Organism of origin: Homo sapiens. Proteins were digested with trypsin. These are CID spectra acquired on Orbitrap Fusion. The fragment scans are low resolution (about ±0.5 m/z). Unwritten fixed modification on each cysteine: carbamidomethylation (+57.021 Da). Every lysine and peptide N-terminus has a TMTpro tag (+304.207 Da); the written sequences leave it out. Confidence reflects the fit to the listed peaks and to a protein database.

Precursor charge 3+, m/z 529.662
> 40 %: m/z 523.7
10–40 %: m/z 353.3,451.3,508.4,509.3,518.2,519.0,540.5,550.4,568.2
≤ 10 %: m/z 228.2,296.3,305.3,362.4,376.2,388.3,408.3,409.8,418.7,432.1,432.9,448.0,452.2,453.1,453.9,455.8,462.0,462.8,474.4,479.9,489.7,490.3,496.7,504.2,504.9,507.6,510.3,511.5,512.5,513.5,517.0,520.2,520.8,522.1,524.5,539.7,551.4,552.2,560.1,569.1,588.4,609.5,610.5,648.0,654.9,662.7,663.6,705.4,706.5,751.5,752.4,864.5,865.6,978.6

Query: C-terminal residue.
K, lysine.

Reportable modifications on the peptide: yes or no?
The answer is no.

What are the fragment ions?
451.3 -> y1, 508.4 -> y2, 609.5 -> y3, 305.3 -> y3++, 362.4 -> y4++, 751.5 -> b4, 864.5 -> b5, 432.9 -> b5++, 978.6 -> b6, 540.5 -> b7++, 353.3 -> y4-H2O++, 560.1 -> b8-H2O++, 523.7 -> prec-H2O+++, 452.2 -> y1 isotope, 610.5 -> y3 isotope, 752.4 -> b4 isotope, 865.6 -> b5 isotope

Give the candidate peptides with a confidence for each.
ILGYINTGK [99%]

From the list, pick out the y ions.
y1, y2, y3 and y4.

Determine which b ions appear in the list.
b4, b5, b6 and b7.

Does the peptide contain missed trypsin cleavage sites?
No missed cleavages.

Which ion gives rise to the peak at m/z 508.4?
That's y2 at m/z 508.4, in other words the last 2 residues (GK), charge 1+.